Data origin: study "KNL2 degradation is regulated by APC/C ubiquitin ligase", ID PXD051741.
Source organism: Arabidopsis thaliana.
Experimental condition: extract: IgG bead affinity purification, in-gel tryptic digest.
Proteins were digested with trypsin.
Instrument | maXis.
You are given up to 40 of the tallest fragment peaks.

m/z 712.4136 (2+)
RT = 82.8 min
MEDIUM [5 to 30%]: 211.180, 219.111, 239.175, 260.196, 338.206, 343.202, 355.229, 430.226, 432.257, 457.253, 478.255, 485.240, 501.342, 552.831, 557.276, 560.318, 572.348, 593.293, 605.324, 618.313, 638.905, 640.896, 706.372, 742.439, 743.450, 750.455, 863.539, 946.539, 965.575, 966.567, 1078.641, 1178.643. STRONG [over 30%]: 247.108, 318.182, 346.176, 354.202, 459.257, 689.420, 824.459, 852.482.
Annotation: 219.111: a2; 247.108: b2; 260.196: y2; 318.182: a3; 346.176: b3; 430.226: int STQL; 459.257: b4; 501.342: y4; 572.348: b5; 689.420: y6; 852.482: y7; 965.575: y8; 1078.641: y9
Assignment: (+42.01)-FGVILYSTQLIK
P(correct): 90%
Modified residues: acetylation on the N-terminus | Chemical formula: C69H110N14O18 | Precursor mass error: +0.3 ppm | Explained intensity: 50% | Bond coverage: 7 of 11 | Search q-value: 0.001 | Observed mass: 1422.813 Da